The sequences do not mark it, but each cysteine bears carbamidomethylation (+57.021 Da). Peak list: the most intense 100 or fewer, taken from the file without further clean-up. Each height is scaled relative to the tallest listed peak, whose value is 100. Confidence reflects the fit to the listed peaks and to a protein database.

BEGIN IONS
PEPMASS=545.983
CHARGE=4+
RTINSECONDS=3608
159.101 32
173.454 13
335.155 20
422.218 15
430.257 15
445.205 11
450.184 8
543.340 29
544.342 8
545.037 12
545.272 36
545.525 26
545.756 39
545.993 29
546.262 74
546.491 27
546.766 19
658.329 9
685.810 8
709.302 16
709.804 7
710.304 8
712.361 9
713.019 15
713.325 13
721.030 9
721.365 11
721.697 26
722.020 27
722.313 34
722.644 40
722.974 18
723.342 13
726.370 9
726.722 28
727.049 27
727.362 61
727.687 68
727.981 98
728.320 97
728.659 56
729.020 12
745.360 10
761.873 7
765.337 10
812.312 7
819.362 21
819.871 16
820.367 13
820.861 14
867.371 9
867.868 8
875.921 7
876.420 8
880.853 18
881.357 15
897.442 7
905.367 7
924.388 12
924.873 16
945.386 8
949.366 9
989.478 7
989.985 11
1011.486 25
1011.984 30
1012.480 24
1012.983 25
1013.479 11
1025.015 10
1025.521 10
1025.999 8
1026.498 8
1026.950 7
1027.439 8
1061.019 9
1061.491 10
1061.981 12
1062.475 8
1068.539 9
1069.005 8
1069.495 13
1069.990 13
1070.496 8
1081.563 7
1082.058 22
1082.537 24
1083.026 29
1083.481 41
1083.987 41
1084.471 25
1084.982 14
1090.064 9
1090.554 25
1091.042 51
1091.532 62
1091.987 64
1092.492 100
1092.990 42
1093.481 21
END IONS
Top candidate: TSEDNM(ox)THMVTHMPDQYK 0.99
Elemental formula: C89H137N25O33S3 | Theoretical neutral mass: 2179.8973 Da | Intensity explained: 6% | Backbone bonds with an ion: 6 of 17 | Neutral mass: 2179.903 Da | Order not shown by the fragments: T1-E3, N5-T7, M9-H12, M13-D15, Q16-K18
Fragment matches: 335.155: c3, 422.218: z3, 450.184: c4, 685.810: z11²⁺, 765.337: z6, 812.312: c7, 880.853: c15²⁺, 881.357: c15²⁺ 13C, 924.388: z15²⁺, 949.366: c8

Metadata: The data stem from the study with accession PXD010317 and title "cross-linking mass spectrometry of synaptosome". Species sampled: Mus musculus. Sample conditions: run type: fraction series; strain: C57BL/6; material: cerebellum; extract: synaptosome fraction; treatment: DSSO cross-linking; fraction: SCX fraction 18. Proteins were digested with trypsin. MS/MS on LTQ Orbitrap Elite, fragmentation by ETD.